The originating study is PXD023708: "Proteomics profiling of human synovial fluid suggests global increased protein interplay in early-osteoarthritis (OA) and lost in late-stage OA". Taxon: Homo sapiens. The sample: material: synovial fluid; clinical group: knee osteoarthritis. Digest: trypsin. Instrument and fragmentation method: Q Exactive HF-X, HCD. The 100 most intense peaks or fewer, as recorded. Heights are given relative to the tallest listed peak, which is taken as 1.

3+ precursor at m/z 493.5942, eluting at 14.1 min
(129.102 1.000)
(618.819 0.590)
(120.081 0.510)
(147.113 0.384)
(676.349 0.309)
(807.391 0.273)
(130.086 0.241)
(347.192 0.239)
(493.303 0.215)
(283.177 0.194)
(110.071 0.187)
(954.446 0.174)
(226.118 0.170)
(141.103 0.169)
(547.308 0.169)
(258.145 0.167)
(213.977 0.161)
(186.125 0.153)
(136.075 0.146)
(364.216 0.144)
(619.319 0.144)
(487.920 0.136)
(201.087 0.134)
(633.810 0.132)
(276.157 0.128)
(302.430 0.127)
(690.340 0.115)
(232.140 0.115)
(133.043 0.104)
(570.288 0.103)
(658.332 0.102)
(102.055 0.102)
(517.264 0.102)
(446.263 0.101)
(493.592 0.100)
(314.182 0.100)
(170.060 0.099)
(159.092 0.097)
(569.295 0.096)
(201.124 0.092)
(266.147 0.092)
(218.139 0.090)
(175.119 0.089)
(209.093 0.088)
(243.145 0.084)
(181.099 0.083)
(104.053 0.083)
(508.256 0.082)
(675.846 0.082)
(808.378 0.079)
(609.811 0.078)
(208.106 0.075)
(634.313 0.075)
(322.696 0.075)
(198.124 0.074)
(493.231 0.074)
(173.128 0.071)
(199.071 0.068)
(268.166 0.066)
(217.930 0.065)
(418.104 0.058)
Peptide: KNPK(+57.02)FMETVAEK 0.90
Modifications: carbamidomethylation on K4
Chemical formula: C65H107N17O20S
Calculated monoisotopic mass: 1477.7599 Da
Precursor mass error: +0.6 ppm
Matched intensity: 65%
Bond coverage: 11 of 11
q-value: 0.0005
From protein: Clusterin (CLU, P10909)
Position in protein: 426-437
Precursor neutral mass: 1477.761 Da
Fragment ions:
* 102.055 = imm(E)
* 104.053 = imm(M)
* 120.081 = imm(F)
* 129.102 = y1-H2O
* 130.086 = y1-NH3
* 147.113 = y1
* 173.128 = internal TV-CO
* 201.087 = internal AE
* 201.124 = internal TV
* 226.118 = b2-NH3
* 243.145 = b2
* 258.145 = y2-H2O
* 276.157 = y2
* 283.177 = internal PK(+57.02)
* 347.192 = y3
* 446.263 = y4
* 487.920 = precursor-NH3+++
* 493.592 = precursor+++
* 508.256 = b8-H2O++
* 517.264 = b8++
* 547.308 = y5
* 570.288 = y9++
* 609.811 = y10-H2O++
* 618.819 = y10++
* 619.319 = y10++ iso1
* 658.332 = y6-H2O
* 675.846 = y11++
* 676.349 = y6
* 807.391 = y7
* 954.446 = y8